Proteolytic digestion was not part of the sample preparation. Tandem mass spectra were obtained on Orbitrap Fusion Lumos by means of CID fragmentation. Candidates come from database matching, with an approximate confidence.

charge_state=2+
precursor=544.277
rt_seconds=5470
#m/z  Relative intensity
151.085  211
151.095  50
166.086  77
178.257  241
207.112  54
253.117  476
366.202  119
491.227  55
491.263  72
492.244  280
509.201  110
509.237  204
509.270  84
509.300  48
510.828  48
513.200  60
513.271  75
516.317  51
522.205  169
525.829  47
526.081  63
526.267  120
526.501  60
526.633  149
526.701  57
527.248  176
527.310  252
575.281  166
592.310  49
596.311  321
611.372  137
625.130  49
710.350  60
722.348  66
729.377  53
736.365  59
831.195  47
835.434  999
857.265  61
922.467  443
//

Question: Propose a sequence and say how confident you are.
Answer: TYINPFVSF [0.99]

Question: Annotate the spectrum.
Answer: 166.09: y1; 253.12: y2; 492.24: b4; 596.31: y5; 710.35: y6; 736.37: b6; 835.43: b7; 922.47: b8

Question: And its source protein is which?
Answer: Protein transport protein Sec24A (SEC24A, O95486), residues 436 to 444 (not unique: other genes encoding it, 1).

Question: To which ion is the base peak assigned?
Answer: The peak at m/z 835.434 belongs to b7, i.e. the first 7 residues (TYINPFV), charge 1+.

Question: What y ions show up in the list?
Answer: y1, y2, y5 and y6.